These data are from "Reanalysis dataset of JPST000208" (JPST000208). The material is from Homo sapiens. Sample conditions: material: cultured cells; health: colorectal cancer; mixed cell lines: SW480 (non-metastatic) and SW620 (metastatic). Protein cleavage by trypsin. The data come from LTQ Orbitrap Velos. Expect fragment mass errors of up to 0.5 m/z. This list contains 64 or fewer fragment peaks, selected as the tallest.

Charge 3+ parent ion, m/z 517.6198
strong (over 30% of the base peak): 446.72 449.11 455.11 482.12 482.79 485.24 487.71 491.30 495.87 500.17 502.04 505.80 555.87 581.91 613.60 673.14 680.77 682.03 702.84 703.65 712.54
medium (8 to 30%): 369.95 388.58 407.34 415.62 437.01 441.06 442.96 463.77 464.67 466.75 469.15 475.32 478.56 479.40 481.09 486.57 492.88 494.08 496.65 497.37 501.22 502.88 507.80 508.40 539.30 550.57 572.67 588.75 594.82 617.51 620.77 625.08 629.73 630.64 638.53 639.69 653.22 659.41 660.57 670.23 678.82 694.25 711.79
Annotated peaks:
702.84 b12 2+
555.87 y9 2+
682.03 y11 2+
482.12 b8 2+
613.60 y10 2+
487.71 y8 2+
446.72 b7 2+
441.06 b4
659.41 y6
475.32 y4
Interpretation: STHDHWKALVTKK
ID confidence: almost certain
Modifications: none | Chemical formula: C70H111N21O19 | Precursor mass error: +0.7 ppm | Intensity explained: 22% | Cleavages seen: 8 of 12 | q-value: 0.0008 | Organism: Homo sapiens | Observed mass: 1549.838 Da